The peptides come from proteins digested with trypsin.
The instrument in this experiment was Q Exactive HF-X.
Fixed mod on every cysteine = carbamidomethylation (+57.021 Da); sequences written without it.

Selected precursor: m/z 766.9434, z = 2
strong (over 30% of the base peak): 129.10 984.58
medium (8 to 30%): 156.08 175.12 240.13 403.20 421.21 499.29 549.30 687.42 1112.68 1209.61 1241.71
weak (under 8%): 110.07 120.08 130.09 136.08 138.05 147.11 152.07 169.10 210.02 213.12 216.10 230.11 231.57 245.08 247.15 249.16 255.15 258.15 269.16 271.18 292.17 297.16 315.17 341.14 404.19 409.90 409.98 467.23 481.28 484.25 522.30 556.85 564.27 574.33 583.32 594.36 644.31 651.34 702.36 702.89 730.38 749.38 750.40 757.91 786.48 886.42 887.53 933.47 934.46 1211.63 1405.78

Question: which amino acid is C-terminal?
Arginine, R.

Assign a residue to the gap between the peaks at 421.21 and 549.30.
With a residue mass of 128.09, lysine (K) matches the gap of 128.09.

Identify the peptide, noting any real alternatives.
1. KYEKPTVLASQIR (confidence 0.99)

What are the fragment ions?
| m/z | ion |
|---|---|
| 175.12 | y1 |
| 574.33 | y5 |
| 687.42 | y6 |
| 786.48 | y7 |
| 887.53 | y8 |
| 984.58 | y9 |
| 1112.68 | y10 |
| 556.85 | y10 2+ |
| 1241.71 | y11 |
| 702.89 | y12 2+ |
| 292.17 | b2 |
| 421.21 | b3 |
| 549.30 | b4 |
| 271.18 | y2-NH3 |
| 403.20 | b3-H2O |
| 404.19 | b3-NH3 |
| 730.38 | b6-NH3 |
| 216.10 | int(SQ) |
| 240.13 | int(EK-H2O) |
| 258.15 | int(EK) |
| 136.08 | imm(Y) |